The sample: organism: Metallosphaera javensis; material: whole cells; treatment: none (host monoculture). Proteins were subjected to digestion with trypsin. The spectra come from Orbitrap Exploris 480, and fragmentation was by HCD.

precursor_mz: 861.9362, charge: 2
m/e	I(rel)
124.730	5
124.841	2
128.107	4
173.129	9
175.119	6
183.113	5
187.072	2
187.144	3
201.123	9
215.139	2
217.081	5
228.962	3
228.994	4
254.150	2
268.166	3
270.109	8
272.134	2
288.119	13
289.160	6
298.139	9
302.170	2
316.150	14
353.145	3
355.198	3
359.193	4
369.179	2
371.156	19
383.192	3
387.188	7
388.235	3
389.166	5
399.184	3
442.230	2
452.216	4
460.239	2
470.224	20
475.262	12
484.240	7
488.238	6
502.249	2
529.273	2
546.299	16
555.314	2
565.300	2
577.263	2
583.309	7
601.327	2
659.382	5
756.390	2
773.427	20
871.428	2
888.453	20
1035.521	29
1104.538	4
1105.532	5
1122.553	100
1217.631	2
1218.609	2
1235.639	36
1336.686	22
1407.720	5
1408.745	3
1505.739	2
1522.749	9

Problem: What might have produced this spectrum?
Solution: VTDATISFDNIASVNR
Reliability: secure

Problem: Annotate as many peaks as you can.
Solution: 175.12 = y(1) +R, 289.16 = y(2) +N, 475.26 = y(4) +SV, 546.30 = y(5) +A, 659.38 = y(6) +I, 773.43 = y(7) +N, 888.45 = y(8) +D, 1035.52 = y(9) +F, 1122.55 = y(10) +S, 1235.64 = y(11) +I, 1336.69 = y(12) +T, 1407.72 = y(13) +A, 1522.75 = y(14) +D, 201.12 = b(2) +VT, 316.15 = b(3) +D, 387.19 = b(4) +A, 488.24 = b(5) +T, 272.13 = y(2)-NH3, 529.27 = y(5)-NH3, 871.43 = y(8)-NH3, 1104.54 = y(10)-H2O, 1105.53 = y(10)-NH3, 1217.63 = y(11)-H2O, 1218.61 = y(11)-NH3, 183.11 = b(2)-H2O, 298.14 = b(3)-H2O, 369.18 = b(4)-H2O, 470.22 = b(5)-H2O, 583.31 = b(6)-H2O, 173.13 = a(2), 359.19 = a(4), 460.24 = a(5), 187.07 = internal-DA, 187.14 = internal-TI-CO, 215.14 = internal-TI, 217.08 = internal-TD, 270.11 = internal-TDA-H2O, 288.12 = internal-TDA, 302.17 = internal-TIS, 389.17 = internal-TDAT

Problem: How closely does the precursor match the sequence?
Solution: Against the calculated m/z of 861.9365, the error is -0.3 ppm.

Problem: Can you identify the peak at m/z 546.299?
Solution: The peak at m/z 546.299 comes from y(5), that is, the last 5 residues (ASVNR), charge 1+.

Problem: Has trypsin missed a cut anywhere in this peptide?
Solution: No missed cleavages.

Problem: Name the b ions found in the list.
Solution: b2, b3, b4 and b5.